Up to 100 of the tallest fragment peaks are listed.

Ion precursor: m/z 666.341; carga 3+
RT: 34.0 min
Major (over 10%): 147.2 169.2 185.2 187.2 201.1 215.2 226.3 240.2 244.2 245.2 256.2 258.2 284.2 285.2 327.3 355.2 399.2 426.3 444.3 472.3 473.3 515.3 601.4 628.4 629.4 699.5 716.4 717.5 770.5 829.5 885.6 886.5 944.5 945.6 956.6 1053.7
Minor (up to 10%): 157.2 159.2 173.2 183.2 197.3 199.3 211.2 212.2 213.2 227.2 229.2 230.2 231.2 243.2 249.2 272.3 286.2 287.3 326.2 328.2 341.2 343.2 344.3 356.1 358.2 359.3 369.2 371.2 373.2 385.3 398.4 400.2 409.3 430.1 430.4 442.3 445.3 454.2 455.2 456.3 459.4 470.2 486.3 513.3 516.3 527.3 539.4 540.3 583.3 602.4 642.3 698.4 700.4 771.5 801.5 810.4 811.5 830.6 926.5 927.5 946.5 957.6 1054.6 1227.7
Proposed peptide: KETIEDLDPADAALAAEPK, very high
Cleavages seen: 17 of 18 | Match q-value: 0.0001 | Protein match: Elongation factor 1-gamma (551211, A0A7M7IHB7) | Residues: 247-265 | Organism: Apis mellifera | Neutral mass: 1996.001 Da
Ions assigned: 147.2 = y(1); 187.2 = y(3)++; 226.3 = y(2)-H2O; 230.2 = a(2); 240.2 = b(2)-H2O; 244.2 = y(2); 258.2 = b(2); 355.2 = y(3)-H2O; 356.1 = y(3)-H2O iso1; 359.3 = b(3); 373.2 = y(3); 426.3 = y(4)-H2O; 444.3 = y(4); 445.3 = y(4) iso1; 472.3 = b(4); 515.3 = y(5); 516.3 = y(5) iso1; 527.3 = y(11)++; 583.3 = b(5)-H2O; 601.4 = b(5); 602.4 = b(5) iso1; 628.4 = y(6); 629.4 = y(6) iso1; 698.4 = b(6)-H2O; 699.5 = y(7); 700.4 = y(7) iso1; 716.4 = b(6); 717.5 = b(6) iso1; 770.5 = y(8); 771.5 = y(8) iso1; 801.5 = a(7); 829.5 = b(7); 830.6 = b(7) iso1; 885.6 = y(9); 886.5 = y(9) iso1; 944.5 = b(8); 945.6 = b(8) iso1; 956.6 = y(10); 957.6 = y(10) iso1; 1053.7 = y(11); 1054.6 = y(11) iso1; 1227.7 = b(11)

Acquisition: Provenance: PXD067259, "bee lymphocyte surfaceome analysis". Sample origin: Apis mellifera. Conditions of this sample: material: hemocytes; extract: cell-surface tryptic shaving peptides. Digestion was done with trypsin. Fragment spectra were generated by HCD and measured on Orbitrap Exploris 240. Fragment tolerance: 0.5 m/z.